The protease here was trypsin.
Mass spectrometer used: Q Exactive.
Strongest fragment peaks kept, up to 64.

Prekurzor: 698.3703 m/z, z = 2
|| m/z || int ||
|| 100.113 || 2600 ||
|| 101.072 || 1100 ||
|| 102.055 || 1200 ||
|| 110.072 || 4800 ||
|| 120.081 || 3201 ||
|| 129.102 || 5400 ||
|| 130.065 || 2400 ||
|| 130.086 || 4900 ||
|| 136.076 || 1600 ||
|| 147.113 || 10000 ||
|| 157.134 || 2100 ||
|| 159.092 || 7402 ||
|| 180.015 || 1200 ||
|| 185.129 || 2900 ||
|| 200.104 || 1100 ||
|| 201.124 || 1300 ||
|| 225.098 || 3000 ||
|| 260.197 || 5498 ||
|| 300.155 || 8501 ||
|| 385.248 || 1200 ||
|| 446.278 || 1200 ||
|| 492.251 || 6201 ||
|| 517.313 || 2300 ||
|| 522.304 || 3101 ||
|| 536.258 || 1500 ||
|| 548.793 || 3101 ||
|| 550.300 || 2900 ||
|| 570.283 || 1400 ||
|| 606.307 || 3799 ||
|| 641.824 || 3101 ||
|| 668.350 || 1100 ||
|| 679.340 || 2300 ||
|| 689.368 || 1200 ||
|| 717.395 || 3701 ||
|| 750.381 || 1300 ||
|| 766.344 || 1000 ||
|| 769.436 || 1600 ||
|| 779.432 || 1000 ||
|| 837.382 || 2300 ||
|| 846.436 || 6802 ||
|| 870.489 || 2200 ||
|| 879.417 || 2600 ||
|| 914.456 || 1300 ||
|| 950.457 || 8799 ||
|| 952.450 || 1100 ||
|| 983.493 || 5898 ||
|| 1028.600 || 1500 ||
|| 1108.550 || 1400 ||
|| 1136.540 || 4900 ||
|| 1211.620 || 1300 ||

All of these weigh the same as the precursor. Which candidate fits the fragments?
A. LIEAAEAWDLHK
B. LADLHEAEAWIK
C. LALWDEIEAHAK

The answer is B. Ion matches (b and y): 2 for A, 20 for B and 5 for C.

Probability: 99%
What each peak is:
mz,ion
102.055,imm E
110.072,imm H
129.102,y1-H2O
130.086,y1-NH3
147.113,y1
157.134,a2
159.092,imm W
185.129,b2
260.197,y2
300.155,b3
446.278,y3
492.251,y8++
517.313,y4
522.304,a5
548.793,y9++
550.300,b5
606.307,y10++
641.824,y11++
679.340,b6
689.368,parent-H2O++
717.395,y6
750.381,b7
846.436,y7
879.417,b8
950.457,b9
983.493,y8
1108.550,a10
1136.540,b10
1211.620,y10